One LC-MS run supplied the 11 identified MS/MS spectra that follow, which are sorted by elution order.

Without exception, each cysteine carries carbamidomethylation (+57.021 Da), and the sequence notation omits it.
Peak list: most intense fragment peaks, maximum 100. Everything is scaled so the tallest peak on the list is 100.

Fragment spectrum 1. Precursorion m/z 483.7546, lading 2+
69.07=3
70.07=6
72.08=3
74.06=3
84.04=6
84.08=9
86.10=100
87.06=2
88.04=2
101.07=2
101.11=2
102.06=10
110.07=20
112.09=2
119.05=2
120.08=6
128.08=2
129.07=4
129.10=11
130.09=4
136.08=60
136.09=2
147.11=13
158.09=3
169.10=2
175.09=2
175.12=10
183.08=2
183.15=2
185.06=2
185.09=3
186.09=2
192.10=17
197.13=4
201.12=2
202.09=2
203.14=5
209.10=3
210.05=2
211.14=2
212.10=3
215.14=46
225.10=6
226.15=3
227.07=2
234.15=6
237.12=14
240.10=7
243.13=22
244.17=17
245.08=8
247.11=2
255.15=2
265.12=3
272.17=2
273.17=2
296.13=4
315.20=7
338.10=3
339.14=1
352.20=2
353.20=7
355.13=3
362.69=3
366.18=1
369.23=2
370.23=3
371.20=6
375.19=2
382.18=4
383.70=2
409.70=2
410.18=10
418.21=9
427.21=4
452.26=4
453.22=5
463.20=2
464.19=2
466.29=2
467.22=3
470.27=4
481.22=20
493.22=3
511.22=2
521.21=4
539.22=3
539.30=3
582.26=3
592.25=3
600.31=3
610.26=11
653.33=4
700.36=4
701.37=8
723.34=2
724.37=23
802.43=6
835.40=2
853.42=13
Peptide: IEANSHAPK, 99%
Mods: none; Bond coverage: 8 of 8
Interpreted peaks: 70.07 is immonium P; 84.04 is immonium E-H2O; 84.08 is immonium K-NH3; 86.10 is immonium L/I; 87.06 is immonium N; 101.11 is immonium K; 102.06 is immonium E; 110.07 is immonium H; 129.10 is y1-H2O+; 130.09 is y1-NH3+; 147.11 is y1+; 158.09 is int(AN-CO); 169.10 is int(AP); 186.09 is int(AN); 209.10 is int(HA); 215.14 is a2+; 225.10 is int(SH); 226.15 is y2-H2O+; 243.13 is b2+; 244.17 is y2+; 296.13 is int(SHA); 315.20 is y3+; 339.14 is int(NSH); 362.69 is y7++; 410.18 is int(ANSH); 418.21 is y8-H2O++; 427.21 is y8++; 452.26 is y4+; 539.30 is y5+; 653.33 is y6+; 723.34 is b7+; 724.37 is y7+; 835.40 is y8-H2O+; 853.42 is y8+

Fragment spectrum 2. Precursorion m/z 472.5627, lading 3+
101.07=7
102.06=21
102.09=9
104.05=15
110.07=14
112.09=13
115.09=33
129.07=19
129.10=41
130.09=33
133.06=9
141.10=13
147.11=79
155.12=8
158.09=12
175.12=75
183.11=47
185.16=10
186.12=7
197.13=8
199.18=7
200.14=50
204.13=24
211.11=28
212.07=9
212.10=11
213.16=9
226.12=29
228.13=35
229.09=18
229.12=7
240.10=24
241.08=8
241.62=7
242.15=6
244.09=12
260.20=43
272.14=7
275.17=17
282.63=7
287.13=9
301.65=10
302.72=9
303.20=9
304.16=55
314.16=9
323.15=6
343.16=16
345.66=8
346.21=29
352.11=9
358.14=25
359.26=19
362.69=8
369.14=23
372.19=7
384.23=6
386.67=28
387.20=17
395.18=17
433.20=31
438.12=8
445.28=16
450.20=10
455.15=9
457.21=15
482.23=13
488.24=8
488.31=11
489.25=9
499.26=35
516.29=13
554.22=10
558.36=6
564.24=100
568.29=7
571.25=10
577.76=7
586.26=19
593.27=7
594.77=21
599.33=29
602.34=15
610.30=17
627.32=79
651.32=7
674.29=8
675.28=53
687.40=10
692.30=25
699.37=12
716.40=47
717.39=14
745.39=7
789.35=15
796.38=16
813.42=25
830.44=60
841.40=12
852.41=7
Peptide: NLRDQPQMEER, 99%
Mods: none; Bond coverage: 10 of 10
Interpreted peaks: 101.07 is immonium Q; 102.06 is immonium E; 104.05 is immonium M; 112.09 is immonium R-NH3; 158.09 is y1-NH3+; 175.12 is y1+; 200.14 is a2+; 211.11 is b2-NH3+; 226.12 is int(QP); 228.13 is b2+; 241.62 is b4-NH3++; 244.09 is int(DQ); 272.14 is int(RD); 282.63 is y4++; 287.13 is y2-NH3+; 304.16 is y2+; 314.16 is b5++; 362.69 is b6++; 384.23 is b3+; 386.67 is y6-NH3++; 395.18 is y6++; 433.20 is y3+; 482.23 is b4-NH3+; 499.26 is b4+; 564.24 is y4+; 586.26 is y9-NH3++; 594.77 is y9++; 599.33 is a5+; 610.30 is b5-NH3+; 627.32 is b5+; 651.32 is y10++; 674.29 is y5-H2O+; 675.28 is y5-NH3+; 692.30 is y5+; 789.35 is y6+

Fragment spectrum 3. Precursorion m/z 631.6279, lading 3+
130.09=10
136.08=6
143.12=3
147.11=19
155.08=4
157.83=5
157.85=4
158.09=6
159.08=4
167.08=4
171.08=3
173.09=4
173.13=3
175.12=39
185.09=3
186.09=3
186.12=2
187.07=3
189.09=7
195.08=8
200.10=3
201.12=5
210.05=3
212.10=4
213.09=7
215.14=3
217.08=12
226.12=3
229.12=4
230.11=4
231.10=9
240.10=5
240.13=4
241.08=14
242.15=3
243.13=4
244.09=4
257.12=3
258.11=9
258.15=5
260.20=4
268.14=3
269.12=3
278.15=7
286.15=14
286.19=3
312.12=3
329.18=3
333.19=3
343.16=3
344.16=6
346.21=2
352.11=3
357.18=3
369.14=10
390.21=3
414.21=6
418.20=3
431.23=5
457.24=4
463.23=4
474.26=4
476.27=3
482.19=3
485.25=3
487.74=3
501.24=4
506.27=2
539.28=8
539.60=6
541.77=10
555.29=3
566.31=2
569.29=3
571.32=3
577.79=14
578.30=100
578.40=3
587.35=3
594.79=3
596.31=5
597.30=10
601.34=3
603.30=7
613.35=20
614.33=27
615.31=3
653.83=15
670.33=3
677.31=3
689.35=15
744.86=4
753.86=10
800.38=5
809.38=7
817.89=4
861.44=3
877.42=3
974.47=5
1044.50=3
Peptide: EEQEATQTDRIEGQMK, 99%
Mods: none; Bond coverage: 10 of 15
Interpreted peaks: 130.09 is y1-NH3+; 147.11 is y1+; 231.10 is a2+; 241.08 is b2-H2O+; 278.15 is y2+; 369.14 is b3-H2O+; 431.23 is y7++; 463.23 is y4+; 501.24 is int(QTDR); 539.28 is y9++; 594.79 is y10-NH3++; 603.30 is y10++; 653.83 is y11++; 689.35 is y12++; 744.86 is y13-H2O++; 753.86 is y13++; 809.38 is y14-NH3++; 817.89 is y14++

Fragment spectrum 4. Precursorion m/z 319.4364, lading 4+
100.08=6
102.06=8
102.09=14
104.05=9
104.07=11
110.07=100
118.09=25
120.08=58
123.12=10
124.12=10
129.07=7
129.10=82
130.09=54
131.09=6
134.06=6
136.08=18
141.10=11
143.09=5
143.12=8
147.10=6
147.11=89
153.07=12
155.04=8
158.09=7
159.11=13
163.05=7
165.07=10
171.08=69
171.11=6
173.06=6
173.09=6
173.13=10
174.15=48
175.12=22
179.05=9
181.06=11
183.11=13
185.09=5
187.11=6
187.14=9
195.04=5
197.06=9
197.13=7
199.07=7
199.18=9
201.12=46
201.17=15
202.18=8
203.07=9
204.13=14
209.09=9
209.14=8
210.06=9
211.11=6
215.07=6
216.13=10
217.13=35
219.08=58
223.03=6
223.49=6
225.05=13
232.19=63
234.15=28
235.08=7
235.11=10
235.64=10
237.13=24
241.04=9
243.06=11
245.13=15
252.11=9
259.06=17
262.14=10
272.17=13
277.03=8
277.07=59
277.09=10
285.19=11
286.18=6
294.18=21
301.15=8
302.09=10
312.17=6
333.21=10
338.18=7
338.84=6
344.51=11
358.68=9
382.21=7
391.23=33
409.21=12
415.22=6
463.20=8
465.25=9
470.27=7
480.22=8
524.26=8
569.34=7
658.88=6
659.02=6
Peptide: LLNHDIVHVSK, 99%
Mods: none; Bond coverage: 6 of 10
Interpreted peaks: 110.07 is immonium H; 129.10 is y1-H2O+; 130.09 is y1-NH3+; 147.11 is y1+; 199.18 is a2+; 216.13 is y2-H2O+; 234.15 is y2+; 235.64 is y4++; 312.17 is y8+++; 333.21 is y3+; 465.25 is int(HDIV); 470.27 is y4+; 480.22 is int(LNHD); 569.34 is y5+

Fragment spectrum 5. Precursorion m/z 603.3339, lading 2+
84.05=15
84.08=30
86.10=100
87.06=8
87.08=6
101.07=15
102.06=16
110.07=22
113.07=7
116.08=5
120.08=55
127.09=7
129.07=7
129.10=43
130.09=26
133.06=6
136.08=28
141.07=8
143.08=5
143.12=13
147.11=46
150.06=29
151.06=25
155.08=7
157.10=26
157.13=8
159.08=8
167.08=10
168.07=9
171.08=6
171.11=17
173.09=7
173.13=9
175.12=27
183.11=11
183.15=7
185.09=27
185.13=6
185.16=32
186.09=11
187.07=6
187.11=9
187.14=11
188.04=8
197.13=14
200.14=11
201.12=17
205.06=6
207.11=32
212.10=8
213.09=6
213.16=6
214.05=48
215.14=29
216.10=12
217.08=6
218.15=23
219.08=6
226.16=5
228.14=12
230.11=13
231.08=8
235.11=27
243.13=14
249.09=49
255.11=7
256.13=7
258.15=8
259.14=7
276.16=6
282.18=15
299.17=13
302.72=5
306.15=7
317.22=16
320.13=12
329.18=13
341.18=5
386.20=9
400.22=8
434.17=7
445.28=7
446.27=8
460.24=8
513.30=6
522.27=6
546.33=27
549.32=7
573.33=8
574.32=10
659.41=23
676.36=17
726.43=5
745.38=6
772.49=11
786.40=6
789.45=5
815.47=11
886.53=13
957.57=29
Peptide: TM(ox)ANLITQVAK, 99%
Mods: oxidation on M2; Bond coverage: 9 of 10
Interpreted peaks: 84.05 is immonium Q-NH3; 84.08 is immonium K-NH3; 86.10 is immonium L/I; 87.06 is immonium N; 101.07 is immonium Q; 129.10 is y1-H2O+; 130.09 is y1-NH3+; 147.11 is y1+; 185.09 is b2-CH4SO+; 200.14 is y2-H2O+; 201.12 is y2-NH3+; 218.15 is y2+; 231.08 is b2-H2O+; 249.09 is b2+; 256.13 is b3-CH4SO+; 299.17 is int(ANL); 317.22 is y3+; 320.13 is b3+; 329.18 is int(TQV); 400.22 is int(TQVA); 434.17 is b4+; 445.28 is y4+; 546.33 is y5+; 659.41 is y6+; 772.49 is y7+; 886.53 is y8+; 957.57 is y9+

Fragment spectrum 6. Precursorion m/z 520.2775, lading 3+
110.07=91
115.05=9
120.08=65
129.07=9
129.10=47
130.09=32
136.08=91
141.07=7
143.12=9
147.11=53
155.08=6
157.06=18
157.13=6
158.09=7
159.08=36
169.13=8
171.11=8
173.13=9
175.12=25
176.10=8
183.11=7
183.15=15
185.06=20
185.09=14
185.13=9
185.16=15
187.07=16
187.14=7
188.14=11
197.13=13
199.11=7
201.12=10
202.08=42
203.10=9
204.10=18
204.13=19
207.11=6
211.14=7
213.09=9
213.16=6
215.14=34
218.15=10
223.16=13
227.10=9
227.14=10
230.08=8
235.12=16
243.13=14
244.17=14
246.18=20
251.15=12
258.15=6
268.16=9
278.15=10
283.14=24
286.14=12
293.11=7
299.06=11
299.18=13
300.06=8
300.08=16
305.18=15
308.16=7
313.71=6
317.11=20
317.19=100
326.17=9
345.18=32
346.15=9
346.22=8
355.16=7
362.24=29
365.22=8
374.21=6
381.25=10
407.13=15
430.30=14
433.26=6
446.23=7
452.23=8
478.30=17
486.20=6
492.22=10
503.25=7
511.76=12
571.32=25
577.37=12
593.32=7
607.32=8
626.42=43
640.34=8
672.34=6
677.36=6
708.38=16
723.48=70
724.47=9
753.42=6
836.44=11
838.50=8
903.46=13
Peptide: HILSEQEYEIVAK, 90%
Mods: none; Bond coverage: 4 of 12
Interpreted peaks: 110.07 is immonium H; 129.10 is y1-H2O+; 130.09 is y1-NH3+; 136.08 is immonium Y; 147.11 is y1+; 201.12 is y2-NH3+; 218.15 is y2+; 223.16 is a2+; 251.15 is b2+; 346.22 is b3-H2O+; 430.30 is y4+; 433.26 is b4-H2O+

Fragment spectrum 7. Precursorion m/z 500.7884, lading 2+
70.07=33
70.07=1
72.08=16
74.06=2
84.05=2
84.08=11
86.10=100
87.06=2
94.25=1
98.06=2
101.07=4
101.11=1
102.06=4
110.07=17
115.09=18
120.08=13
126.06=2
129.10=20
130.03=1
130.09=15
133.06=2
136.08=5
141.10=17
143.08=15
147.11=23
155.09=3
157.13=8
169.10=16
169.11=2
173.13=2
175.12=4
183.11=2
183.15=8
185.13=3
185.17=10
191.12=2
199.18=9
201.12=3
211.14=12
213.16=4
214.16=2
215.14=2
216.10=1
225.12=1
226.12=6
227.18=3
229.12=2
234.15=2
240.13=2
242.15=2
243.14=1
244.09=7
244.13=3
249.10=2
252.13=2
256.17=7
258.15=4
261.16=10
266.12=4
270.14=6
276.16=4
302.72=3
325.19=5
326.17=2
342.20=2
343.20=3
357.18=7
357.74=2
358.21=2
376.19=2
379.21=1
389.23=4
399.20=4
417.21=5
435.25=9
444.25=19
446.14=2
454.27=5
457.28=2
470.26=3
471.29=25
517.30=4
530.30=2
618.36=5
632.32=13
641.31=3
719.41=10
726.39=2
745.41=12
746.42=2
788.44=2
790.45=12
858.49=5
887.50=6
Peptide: AALLDQLEK, 99%
Mods: none; Bond coverage: 6 of 8
Interpreted peaks: 84.05 is immonium E-H2O; 84.08 is immonium K-NH3; 86.10 is immonium L/I; 101.07 is immonium Q; 101.11 is immonium K; 102.06 is immonium E; 115.09 is a2+; 129.10 is y1-H2O+; 130.09 is y1-NH3+; 143.08 is b2+; 147.11 is y1+; 256.17 is b3+; 258.15 is y2-H2O+; 276.16 is y2+; 342.20 is int(LLD); 357.18 is int(LDQ); 470.26 is int(LLDQ); 517.30 is y4+; 632.32 is y5+; 745.41 is y6+; 858.49 is y7+

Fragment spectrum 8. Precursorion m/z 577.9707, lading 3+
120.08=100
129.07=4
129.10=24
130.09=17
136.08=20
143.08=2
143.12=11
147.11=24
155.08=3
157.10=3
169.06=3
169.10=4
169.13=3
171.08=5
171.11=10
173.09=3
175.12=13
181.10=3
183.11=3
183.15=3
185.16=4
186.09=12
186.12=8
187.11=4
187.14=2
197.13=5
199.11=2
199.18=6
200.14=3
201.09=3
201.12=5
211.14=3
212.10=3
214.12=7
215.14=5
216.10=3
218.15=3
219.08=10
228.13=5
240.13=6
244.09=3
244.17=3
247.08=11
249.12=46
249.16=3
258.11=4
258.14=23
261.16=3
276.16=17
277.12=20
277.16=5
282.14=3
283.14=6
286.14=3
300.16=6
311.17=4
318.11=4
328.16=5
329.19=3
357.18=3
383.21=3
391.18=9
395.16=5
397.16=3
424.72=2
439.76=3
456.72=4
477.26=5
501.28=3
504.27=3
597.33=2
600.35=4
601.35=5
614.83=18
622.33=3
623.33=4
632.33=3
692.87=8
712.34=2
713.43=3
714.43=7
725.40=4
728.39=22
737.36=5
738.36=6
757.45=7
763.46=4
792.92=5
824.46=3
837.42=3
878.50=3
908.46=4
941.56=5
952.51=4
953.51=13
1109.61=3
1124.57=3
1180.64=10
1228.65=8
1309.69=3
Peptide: FEAGVPTRIEQIDEK, 99%
Mods: none; Bond coverage: 8 of 14
Interpreted peaks: 120.08 is immonium F; 129.07 is int(AG); 129.10 is y1-H2O+; 130.09 is y1-NH3+; 147.11 is y1+; 157.10 is int(GV); 169.13 is int(VP-CO); 171.11 is int(PT-CO); 173.09 is int(EA-CO); 181.10 is int(PT-H2O); 197.13 is int(VP); 199.11 is int(PT); 201.09 is int(EA); 228.13 is int(AGV); 249.12 is a2+; 258.11 is int(EQ); 258.14 is y2-H2O+; 276.16 is y2+; 277.12 is b2+; 357.18 is int(QID); 391.18 is y3+; 504.27 is y4+; 597.33 is int(PTRIE); 632.33 is y5+; 692.87 is y12++; 725.40 is int(PTRIEQ); 728.39 is y13++; 792.92 is y14++

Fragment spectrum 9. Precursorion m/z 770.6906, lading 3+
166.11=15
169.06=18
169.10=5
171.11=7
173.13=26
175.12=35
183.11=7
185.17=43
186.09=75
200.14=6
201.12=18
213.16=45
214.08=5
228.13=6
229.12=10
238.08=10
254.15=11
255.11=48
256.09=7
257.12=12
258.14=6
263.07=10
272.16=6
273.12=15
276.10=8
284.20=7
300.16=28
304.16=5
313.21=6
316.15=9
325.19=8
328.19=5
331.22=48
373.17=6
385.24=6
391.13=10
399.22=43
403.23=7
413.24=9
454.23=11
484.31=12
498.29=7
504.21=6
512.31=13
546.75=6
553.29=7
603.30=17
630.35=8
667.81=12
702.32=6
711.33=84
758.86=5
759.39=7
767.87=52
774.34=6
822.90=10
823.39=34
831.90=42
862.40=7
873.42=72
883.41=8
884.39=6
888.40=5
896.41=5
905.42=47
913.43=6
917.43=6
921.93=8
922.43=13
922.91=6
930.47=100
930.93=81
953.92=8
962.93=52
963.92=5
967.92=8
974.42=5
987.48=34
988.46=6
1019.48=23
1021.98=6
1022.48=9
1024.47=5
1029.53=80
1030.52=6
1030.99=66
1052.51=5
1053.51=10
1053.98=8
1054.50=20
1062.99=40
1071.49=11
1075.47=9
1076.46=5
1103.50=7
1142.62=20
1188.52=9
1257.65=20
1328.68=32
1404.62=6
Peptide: NASLDM(ox)QLSELTEASEEDRR, 99%
Mods: oxidation on M6; Bond coverage: 13 of 19
Interpreted peaks: 166.11 is y2++; 169.06 is b2-NH3+; 175.12 is y1+; 186.09 is b2+; 255.11 is b3-H2O+; 256.09 is b3-NH3+; 273.12 is b3+; 313.21 is y2-H2O+; 316.15 is int(SLD); 331.22 is y2+; 391.13 is int(DM(ox)Q); 504.21 is int(LDM(ox)Q); 546.75 is y9++; 603.30 is y10++; 667.81 is y11++; 702.32 is y12-H2O++; 711.33 is y12++; 758.86 is y13-H2O++; 767.87 is y13++; 774.34 is y6-NH3+; 822.90 is y14-H2O++; 823.39 is y14-NH3++; 831.90 is y14++; 862.40 is y7+; 873.42 is y15-CH4SO++; 896.41 is y15-H2O++; 905.42 is y15++; 930.93 is y16-CH4SO++; 953.92 is y16-H2O++; 962.93 is y16++; 974.42 is y8-NH3+; 987.48 is y17-CH4SO++; 1019.48 is y17++; 1030.99 is y18-CH4SO++; 1053.98 is y18-H2O++; 1062.99 is y18++; 1075.47 is y9-NH3+; 1404.62 is y12-NH3+
Further peaks fit a co-eluting peptide: VLADIVGNENIVER/2 at m/z 770.92, with 213.16 is b2+; 284.20 is b3+; 304.16 is y2+; 399.22 is b4+; 403.23 is y3+; 512.31 is b5+; 630.35 is y5+; 930.47 is y8+; 1029.53 is y9+; 1142.62 is y10+; 1257.65 is y11+; 1328.68 is y12+

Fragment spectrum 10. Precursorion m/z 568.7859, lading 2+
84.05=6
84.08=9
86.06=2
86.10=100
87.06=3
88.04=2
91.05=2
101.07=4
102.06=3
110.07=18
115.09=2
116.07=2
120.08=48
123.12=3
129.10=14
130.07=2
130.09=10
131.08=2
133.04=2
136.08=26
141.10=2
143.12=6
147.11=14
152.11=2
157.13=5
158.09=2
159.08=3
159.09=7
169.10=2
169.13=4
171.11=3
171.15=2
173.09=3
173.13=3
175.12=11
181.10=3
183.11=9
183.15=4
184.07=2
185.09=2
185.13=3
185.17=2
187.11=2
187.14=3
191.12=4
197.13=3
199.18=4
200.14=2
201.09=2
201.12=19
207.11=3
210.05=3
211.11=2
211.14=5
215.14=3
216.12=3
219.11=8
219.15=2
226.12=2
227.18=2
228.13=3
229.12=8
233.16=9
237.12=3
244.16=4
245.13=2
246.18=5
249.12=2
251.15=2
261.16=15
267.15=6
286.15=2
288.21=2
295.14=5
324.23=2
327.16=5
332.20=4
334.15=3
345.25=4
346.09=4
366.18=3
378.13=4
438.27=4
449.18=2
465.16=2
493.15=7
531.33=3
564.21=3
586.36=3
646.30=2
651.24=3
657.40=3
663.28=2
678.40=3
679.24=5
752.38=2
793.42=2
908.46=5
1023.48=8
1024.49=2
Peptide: IDDDFWVVK, 99%
Mods: none; Bond coverage: 8 of 8
Interpreted peaks: 84.08 is immonium K-NH3; 86.10 is immonium L/I; 88.04 is immonium D; 120.08 is immonium F; 129.10 is y1-H2O+; 130.09 is y1-NH3+; 147.11 is y1+; 159.09 is immonium W; 201.12 is a2+; 211.11 is b2-H2O+; 229.12 is b2+; 246.18 is y2+; 286.15 is int(WV); 334.15 is int(FW); 345.25 is y3+; 346.09 is int(DDD); 378.13 is int(DDF); 449.18 is int(DFW); 493.15 is int(DDDF); 531.33 is y4+; 564.21 is int(DDFW); 678.40 is y5+; 793.42 is y6+; 908.46 is y7+; 1023.48 is y8+

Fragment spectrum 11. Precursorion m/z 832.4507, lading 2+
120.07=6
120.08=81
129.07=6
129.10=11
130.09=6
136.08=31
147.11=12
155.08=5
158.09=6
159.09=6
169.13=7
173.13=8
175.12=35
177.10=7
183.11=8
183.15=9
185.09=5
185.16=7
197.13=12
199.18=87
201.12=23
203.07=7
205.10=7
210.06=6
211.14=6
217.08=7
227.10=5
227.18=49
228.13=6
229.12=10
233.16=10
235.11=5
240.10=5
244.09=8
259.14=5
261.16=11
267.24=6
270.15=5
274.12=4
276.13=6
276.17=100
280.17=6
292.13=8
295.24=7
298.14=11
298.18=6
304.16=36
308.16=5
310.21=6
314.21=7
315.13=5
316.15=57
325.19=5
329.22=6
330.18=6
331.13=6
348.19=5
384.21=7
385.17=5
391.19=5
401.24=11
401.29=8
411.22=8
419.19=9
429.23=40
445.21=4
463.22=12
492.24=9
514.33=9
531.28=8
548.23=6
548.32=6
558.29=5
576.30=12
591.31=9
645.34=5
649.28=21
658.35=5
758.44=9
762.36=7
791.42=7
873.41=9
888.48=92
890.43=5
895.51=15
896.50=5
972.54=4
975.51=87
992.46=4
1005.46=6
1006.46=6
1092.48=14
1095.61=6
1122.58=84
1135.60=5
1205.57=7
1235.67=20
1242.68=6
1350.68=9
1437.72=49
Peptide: LISDLFSPSIVTDTR, 99%
Mods: none; Bond coverage: 12 of 14
Interpreted peaks: 120.08 is immonium F; 158.09 is y1-NH3+; 173.13 is int(IS-CO); 175.12 is y1+; 183.11 is int(IS-H2O); 185.09 is int(SP); 199.18 is a2+; 201.12 is int(IS); 203.07 is int(SD); 217.08 is int(TD); 227.18 is b2+; 229.12 is int(DL); 233.16 is int(LF-CO); 235.11 is int(FS); 259.14 is y2-NH3+; 261.16 is int(LF); 276.17 is y2+; 280.17 is int(PSI-H2O); 298.14 is int(ISD-H2O); 298.18 is int(PSI); 314.21 is b3+; 316.15 is int(ISD); 348.19 is int(LFS); 391.19 is y3+; 401.24 is a4+; 411.22 is b4-H2O+; 429.23 is b4+; 463.22 is int(SDLF); 492.24 is y4+; 591.31 is y5+; 791.42 is y7+; 888.48 is y8+; 975.51 is y9+; 1122.58 is y10+; 1235.67 is y11+; 1350.68 is y12+; 1437.72 is y13+

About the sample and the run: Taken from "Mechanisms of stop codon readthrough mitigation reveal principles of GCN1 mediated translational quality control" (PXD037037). Species in the dataset: Caenorhabditis elegans and Homo sapiens. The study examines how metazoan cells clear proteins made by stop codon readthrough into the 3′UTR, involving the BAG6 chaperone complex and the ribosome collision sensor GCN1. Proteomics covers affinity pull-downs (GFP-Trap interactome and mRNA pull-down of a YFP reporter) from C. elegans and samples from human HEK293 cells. Digested with trypsin. For these measurements the instrument was Q Exactive HF and fragmentation was done by HCD.